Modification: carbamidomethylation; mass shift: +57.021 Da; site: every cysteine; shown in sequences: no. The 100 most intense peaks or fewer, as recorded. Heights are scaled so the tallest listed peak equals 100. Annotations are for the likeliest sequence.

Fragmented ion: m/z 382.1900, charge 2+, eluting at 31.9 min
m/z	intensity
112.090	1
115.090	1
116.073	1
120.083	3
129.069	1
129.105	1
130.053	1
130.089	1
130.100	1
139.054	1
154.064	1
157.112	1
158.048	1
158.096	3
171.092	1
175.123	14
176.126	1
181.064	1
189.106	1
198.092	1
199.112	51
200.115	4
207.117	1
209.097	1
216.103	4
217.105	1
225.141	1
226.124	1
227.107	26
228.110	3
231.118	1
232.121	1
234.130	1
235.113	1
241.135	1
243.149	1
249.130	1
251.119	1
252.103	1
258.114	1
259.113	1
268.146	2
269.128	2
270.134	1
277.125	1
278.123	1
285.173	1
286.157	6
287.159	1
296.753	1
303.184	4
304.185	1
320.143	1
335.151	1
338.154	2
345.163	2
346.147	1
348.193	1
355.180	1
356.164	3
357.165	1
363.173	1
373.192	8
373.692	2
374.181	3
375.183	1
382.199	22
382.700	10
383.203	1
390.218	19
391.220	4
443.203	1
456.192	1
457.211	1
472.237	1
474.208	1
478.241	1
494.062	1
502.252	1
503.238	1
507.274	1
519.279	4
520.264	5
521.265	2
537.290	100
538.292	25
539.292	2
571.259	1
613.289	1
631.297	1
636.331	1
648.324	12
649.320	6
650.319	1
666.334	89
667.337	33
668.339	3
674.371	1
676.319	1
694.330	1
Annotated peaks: 120.083 -> F immonium | 356.164 -> b3-H2O | 357.165 -> b3-H2O 13C | 373.192 -> prec-H2O²⁺ | 373.692 -> prec-H2O²⁺ 13C | 571.259 -> b5-H2O
Candidate: PEFSQR
Estimated confidence: 60%
Alternatives: none

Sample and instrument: Derived from Homo sapiens. Fragmentation used: HCD.